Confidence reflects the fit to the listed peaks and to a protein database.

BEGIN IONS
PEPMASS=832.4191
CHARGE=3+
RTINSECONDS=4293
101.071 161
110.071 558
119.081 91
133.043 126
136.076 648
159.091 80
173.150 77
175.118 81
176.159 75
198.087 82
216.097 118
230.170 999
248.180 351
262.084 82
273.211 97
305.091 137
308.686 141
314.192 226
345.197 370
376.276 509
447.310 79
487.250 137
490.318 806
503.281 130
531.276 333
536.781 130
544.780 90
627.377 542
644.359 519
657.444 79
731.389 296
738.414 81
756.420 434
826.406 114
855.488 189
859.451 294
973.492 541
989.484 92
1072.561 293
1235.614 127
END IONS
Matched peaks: none made
Top hit: none found
Neutral mass: 2494.235 Da

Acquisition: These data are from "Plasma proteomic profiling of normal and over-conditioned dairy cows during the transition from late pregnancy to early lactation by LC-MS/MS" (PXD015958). The biological material was derived from Bos taurus. The study asks how the plasma proteome of dairy cows changes during the transition from late pregnancy to early lactation, and whether it differs between over-conditioned (high body condition score) and normal cows. Plasma from 5 cows per group at days -49, +7 and +21 relative to calving was measured by TMT 10plex quantitative proteomics, with a pooled internal standard in each plex. Sample details: strain: Holstein; material: blood plasma. The peptides come from proteins digested with trypsin. Source instrument: Q Exactive Plus.